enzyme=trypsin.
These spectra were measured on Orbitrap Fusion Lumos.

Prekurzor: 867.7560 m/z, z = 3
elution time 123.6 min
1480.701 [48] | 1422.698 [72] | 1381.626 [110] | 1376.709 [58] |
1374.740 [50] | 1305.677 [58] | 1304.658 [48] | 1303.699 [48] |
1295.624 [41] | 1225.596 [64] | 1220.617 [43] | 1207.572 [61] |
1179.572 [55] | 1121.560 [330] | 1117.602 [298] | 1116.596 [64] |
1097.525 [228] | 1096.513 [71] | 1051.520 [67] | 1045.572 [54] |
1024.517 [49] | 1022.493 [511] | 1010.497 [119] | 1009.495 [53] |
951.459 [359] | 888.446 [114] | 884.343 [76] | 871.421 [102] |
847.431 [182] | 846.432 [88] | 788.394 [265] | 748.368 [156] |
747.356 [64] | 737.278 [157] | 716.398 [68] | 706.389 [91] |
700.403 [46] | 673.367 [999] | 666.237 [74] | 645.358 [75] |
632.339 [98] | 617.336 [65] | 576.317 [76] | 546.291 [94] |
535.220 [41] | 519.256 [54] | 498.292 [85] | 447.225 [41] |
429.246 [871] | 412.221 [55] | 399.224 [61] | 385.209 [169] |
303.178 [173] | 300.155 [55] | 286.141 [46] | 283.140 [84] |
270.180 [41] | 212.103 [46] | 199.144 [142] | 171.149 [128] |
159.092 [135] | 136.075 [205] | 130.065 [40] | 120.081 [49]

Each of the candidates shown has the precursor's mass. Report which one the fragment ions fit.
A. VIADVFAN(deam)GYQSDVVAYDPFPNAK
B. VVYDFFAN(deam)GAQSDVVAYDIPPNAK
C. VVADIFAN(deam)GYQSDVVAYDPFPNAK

VVADIFAN(deam)GYQSDVVAYDPFPNAK, option C. How many b and y ions does each candidate match? 18 for A, 2 for B and 20 for C.

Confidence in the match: 0.90
Assignments: y4 at 429.246 | y5 at 576.317 | y6 at 673.367 | y7 at 788.394 | y8 at 951.459 | y9 at 1022.493 | y10 at 1121.560 | y11 at 1220.617 | y13 at 1422.698 | b2 at 199.144 | b3 at 270.180 | b4 at 385.209 | b5 at 498.292 | b6 at 645.358 | b7 at 716.398 | b9 at 888.446 | b10 at 1051.520 | b11 at 1179.572 | b13 at 1381.626 | b14 at 1480.701 | y4-NH3 at 412.221 | b9-NH3 at 871.421 | a2 at 171.149 | int(PN) at 212.103 | int(PNA) at 283.140 | int(VAD) at 286.141 | int(ADI) at 300.155 | int(VADI) at 399.224 | int(ADIF) at 447.225 | imm(F) at 120.081 | imm(Y) at 136.075